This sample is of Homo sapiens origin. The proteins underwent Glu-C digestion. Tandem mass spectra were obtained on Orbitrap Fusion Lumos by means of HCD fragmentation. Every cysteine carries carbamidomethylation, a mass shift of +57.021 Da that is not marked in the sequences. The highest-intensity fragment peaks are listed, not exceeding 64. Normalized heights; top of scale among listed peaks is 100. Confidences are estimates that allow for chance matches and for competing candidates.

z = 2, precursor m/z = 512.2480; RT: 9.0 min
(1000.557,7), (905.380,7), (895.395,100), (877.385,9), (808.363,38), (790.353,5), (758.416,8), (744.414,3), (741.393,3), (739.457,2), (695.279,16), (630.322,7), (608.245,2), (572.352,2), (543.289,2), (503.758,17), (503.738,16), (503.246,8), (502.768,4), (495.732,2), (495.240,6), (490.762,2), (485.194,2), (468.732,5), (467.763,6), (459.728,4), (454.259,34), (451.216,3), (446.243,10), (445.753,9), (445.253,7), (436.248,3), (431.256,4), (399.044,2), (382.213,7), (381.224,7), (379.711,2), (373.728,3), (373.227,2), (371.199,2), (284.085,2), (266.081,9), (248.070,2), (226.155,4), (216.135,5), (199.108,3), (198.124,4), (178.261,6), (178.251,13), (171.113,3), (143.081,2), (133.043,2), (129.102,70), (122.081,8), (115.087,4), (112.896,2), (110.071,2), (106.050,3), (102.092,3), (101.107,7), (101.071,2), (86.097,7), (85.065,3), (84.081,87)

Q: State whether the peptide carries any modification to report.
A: Modifications to report: none.

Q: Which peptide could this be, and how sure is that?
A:
#1 KSLSRADCS | firm

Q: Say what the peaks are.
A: 106.050 [y1], 266.081 [y2], 608.245 [y5], 695.279 [y6], 808.363 [y7], 895.395 [y8], 216.135 [b2], 572.352 [b5], 758.416 [b7], 379.711 [b7^2+], 459.728 [b8^2+], 248.070 [y2-H2O], 790.353 [y7-H2O], 877.385 [y8-H2O], 198.124 [b2-H2O], 199.108 [b2-NH3], 741.393 [b7-NH3], 371.199 [b7-NH3^2+], 451.216 [b8-NH3^2+], 101.107 [a1], 503.246 [parent-H2O^2+], 503.738 [parent-NH3^2+], 84.081 [imm. K-NH3], 86.097 [imm. L/I], 133.043 [imm. C(cam)]

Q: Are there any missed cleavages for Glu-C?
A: It has none.

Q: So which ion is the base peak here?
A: What appears at m/z 895.395 is y8, namely the last 8 residues (SLSRADCS), charge 1+.